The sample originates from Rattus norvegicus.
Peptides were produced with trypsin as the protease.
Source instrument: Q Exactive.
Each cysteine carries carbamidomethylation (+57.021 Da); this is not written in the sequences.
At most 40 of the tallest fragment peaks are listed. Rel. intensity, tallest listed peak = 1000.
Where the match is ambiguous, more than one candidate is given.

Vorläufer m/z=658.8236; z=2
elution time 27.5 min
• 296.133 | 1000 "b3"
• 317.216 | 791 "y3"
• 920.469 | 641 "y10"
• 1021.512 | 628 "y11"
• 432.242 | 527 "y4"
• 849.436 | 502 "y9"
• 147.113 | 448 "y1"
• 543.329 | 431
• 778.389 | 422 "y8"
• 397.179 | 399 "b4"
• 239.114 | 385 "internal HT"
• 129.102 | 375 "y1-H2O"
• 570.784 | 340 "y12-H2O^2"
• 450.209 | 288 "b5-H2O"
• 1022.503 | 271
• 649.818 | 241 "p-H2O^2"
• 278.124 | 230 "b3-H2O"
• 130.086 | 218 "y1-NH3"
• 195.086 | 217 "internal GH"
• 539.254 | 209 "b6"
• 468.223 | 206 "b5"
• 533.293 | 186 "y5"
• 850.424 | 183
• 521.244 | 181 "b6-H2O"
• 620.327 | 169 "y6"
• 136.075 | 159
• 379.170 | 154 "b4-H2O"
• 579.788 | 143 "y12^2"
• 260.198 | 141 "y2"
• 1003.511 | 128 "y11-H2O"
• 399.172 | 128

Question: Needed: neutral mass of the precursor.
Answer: 1315.633 Da, obtained as 2 × (m/z − 1.00728).

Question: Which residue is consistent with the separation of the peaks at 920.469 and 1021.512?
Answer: The spacing of 101.043 matches threonine (T), whose residue mass is 101.048.

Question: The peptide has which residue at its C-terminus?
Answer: K, that is, lysine.

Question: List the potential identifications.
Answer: TGHTAAGTSTN[+0.9840]GLK - 0.98

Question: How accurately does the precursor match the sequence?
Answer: The theoretical m/z is 658.8257, which gives an error of -3.2 ppm.

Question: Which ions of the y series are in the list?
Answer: y1, y2, y3, y4, y5, y6, y8, y9, y10, y11 and y12.